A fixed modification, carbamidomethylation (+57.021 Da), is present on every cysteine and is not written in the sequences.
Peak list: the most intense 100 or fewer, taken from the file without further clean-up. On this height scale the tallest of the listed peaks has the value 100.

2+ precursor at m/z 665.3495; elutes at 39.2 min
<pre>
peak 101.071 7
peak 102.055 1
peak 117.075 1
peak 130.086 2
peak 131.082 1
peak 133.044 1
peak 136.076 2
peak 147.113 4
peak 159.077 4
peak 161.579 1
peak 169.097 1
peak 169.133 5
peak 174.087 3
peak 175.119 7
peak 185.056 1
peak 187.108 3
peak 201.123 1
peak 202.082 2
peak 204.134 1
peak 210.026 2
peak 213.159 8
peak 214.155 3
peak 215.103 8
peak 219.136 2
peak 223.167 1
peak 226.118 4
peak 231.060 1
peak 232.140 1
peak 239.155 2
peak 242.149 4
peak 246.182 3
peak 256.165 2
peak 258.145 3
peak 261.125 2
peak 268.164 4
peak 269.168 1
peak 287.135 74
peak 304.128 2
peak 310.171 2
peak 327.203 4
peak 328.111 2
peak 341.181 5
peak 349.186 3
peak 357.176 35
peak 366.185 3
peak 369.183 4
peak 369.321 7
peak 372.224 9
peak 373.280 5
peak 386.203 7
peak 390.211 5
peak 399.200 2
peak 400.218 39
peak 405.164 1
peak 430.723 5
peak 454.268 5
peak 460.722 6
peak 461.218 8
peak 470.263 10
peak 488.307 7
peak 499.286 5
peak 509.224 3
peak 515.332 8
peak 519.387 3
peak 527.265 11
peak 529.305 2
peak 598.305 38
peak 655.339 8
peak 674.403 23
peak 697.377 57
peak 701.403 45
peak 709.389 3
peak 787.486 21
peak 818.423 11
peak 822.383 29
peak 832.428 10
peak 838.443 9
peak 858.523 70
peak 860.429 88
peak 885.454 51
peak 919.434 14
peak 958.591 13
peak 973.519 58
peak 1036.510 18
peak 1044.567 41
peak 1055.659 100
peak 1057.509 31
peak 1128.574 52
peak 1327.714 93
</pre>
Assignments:
136.08  immonium Y
175.12  y1
187.11  a2
215.10  b2
232.14  y2
242.15  int(VAA)
256.17  int(AAL)
258.15  a3
349.19  y7^2
357.18  b4
390.21  y4
430.72  y8^2
470.26  b5
527.27  y5
598.31  y6
697.38  y7
860.43  y8
973.52  y9
1044.57  y10
Candidate peptides:
* (fo)-SVAALYVAHSAGR, 75%
* S(fo)VAALYVAHSAGR, 5%
Measured neutral mass: 1328.684 Da

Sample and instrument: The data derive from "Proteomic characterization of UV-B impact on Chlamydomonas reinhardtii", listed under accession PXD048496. The sample was taken from Chlamydomonas reinhardtii. The sample: material: cells, membrane-enriched pellet; treatment: UV-B; time: 16 h; medium: High Salt Medium. Protein digestion was performed with trypsin. Mass spectrometer: Q Exactive HF.